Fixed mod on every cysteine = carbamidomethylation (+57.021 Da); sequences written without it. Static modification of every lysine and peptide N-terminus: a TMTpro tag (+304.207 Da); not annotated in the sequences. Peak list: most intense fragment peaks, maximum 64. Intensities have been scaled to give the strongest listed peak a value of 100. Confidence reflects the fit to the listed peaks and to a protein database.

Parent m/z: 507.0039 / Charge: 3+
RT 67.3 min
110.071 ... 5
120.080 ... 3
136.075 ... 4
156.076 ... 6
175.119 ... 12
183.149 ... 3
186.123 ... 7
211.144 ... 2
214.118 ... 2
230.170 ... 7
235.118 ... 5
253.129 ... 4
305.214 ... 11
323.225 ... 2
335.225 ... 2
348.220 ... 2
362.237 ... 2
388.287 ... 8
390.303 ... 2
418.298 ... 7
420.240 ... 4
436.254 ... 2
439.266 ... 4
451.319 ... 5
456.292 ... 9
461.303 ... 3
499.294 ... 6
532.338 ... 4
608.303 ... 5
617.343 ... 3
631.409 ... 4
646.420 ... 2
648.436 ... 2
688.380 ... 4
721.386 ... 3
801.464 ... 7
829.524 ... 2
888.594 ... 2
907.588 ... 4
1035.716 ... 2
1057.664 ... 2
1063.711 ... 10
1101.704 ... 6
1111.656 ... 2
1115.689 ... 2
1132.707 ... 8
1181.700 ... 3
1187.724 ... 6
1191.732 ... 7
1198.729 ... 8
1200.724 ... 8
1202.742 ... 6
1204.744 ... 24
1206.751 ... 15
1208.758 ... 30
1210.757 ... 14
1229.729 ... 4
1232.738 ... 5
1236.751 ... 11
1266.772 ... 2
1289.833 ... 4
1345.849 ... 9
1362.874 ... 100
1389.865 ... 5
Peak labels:
| m/z | ion |
|---|---|
| 175.119 | y1 +R |
| 456.292 | y4 +PLA |
| 888.594 | y5 +K |
| 1101.704 | y7 +NV |
| 418.298 | b1 +L |
| 532.338 | b2 +N |
| 631.409 | b3 +V |
| 1063.711 | b4 +K |
| 439.266 | y4-NH3 |
| 390.303 | a1 |
| 1035.716 | a4 |
| 305.214 | whole tag |
Proposed peptides:
1) LNVKPLAR: high
Calculated mass: 1517.9903 Da
Error: -0.3 ppm
From protein: Acetyl-CoA acetyltransferase, mitochondrial (Acat1, Q8QZT1)
Species: Mus musculus
Order not fixed by the main ion series: P5-A7

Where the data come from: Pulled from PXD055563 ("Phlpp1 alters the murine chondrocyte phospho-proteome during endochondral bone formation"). The sample originates from Mus musculus. Sample conditions: material: chondrocytes; extract: total protein (unenriched); fraction: 11. The digestion used trypsin. The instrument was Orbitrap Fusion Lumos.